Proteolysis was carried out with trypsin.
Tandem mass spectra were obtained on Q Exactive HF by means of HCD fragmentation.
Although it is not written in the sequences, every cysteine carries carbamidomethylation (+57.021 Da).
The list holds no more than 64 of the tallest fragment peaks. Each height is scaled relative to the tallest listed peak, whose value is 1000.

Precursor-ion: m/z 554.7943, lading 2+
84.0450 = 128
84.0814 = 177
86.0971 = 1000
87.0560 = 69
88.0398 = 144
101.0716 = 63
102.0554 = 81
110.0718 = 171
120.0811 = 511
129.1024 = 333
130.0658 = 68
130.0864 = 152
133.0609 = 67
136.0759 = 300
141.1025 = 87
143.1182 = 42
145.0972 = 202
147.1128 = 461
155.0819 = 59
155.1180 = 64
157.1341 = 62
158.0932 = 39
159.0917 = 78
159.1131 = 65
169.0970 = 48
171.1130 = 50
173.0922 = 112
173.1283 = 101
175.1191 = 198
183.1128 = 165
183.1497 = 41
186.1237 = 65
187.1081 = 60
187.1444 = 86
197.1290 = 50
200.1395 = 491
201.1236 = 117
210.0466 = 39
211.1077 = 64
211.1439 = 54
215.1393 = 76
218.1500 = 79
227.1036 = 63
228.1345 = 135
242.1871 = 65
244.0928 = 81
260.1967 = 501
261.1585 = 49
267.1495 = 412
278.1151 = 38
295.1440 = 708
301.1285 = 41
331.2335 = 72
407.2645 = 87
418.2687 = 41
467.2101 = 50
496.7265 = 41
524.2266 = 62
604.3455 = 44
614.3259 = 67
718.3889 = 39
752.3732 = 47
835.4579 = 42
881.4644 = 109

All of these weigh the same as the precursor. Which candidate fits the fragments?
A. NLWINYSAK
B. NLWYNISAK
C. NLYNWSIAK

C (NLYNWSIAK). The number of matched b and y ions is 4 for A, 5 for B and 7 for C.

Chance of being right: 0.99
What each peak is: 86.0971: L/I immonium; 200.1395: a(2); 147.1128: y(1); 129.1024: y(1)-H2O; 136.0759: Y immonium; 84.0814: K-NH3 immonium; 130.0864: y(1)-NH3; 228.1345: b(2); 201.1236: y(2)-NH3; 218.1500: y(2); 159.0917: W immonium; 331.2335: y(3); 87.0560: a(1); 211.1077: b(2)-NH3; 604.3455: y(5); 418.2687: y(4); 718.3889: y(6)